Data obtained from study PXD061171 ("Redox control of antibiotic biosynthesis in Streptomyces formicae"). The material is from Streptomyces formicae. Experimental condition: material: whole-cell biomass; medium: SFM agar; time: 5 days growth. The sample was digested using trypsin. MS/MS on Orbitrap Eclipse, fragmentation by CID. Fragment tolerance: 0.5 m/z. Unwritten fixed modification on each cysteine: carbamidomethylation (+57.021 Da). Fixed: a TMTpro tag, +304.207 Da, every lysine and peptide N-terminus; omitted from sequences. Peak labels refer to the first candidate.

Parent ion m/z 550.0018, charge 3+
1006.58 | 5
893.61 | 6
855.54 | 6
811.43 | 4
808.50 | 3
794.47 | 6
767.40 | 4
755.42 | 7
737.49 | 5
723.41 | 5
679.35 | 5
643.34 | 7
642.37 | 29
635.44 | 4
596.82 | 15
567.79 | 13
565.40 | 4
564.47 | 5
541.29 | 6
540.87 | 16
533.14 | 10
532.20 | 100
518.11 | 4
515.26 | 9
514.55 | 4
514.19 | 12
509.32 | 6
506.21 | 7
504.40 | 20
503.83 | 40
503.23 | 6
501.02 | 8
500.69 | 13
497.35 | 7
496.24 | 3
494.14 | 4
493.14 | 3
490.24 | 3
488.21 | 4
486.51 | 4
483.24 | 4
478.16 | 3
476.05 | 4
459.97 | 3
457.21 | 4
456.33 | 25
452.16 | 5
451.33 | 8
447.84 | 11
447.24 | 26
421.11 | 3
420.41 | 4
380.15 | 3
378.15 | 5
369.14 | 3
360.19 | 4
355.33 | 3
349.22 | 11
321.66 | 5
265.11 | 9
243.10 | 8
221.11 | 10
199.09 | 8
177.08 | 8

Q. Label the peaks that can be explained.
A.
  503.83 b7(2+)
  642.37 y5
  447.24 b6(2+) or a2
  456.33 y4
  596.82 b8(2+)
  643.34 y5 M+1
  755.42 y6
  893.61 b6
  794.47 b5
  1006.58 b7
  457.21 y4 M+1

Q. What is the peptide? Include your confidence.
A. LGYVGVLWPAIR (confident, 99%)